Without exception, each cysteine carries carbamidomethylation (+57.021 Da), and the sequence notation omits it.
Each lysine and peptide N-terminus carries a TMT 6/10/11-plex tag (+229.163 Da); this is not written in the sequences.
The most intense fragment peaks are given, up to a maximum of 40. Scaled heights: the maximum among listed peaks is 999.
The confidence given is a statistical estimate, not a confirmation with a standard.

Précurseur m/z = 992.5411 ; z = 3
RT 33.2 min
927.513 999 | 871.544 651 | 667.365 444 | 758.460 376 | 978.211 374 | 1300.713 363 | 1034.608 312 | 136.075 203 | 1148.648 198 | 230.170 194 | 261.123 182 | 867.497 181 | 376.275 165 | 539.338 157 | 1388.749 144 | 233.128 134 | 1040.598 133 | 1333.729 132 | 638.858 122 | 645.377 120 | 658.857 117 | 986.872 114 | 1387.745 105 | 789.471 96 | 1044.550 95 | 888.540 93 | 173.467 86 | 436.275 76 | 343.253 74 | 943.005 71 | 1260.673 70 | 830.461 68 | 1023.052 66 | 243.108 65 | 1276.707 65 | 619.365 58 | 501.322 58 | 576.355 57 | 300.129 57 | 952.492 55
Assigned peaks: 376.275 y1 +K, 539.338 y2 +Y, 830.461 y4 +YQ, 927.513 y5 +P, 1040.598 y6 +L, 1300.713 y8 +PY, 1387.745 y9 +S, 501.322 b3 +GTI, 645.377 b5 +GS, 758.460 b6 +L, 871.544 b7 +L, 1034.608 b8 +Y, 1148.648 b9 +N, 1276.707 b10 +Q, 1333.729 b11 +G, 986.872 precursor-NH3^3+, 233.128 int(PY-CO), 243.108 int(NQ), 261.123 int(PY), 300.129 int(NQG), 136.075 imm(Y), 230.170 intact tag, 1388.749 y9 iso1
Peptide call: GTIGSLLYNQGIAASPYLPYQYK
ID confidence: confident, 99%
Also possible: -
Mods: only the fixed ones
Molecular formula: C134[13C]8H217N29[15N]2O38
Precursor error: -6.6 ppm
Cleavages seen: 15 of 22
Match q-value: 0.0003
Species: Chaetomium thermophilum

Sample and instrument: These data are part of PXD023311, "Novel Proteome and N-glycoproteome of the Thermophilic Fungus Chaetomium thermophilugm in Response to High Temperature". The analysed material came from Thermochaetoides thermophila. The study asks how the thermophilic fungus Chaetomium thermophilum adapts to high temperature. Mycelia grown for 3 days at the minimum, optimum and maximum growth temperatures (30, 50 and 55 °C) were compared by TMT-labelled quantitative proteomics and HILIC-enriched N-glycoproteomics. Recorded for this sample: strain: CGMCC 3.17990; material: mycelium; medium: CCM medium; time: 3 days growth; temperature: 30, 50 and 55 °C mixed in one TMT set; fraction: 17. Digestion was done with trypsin. Spectra were acquired by HCD fragmentation; the instrument was Q Exactive Plus.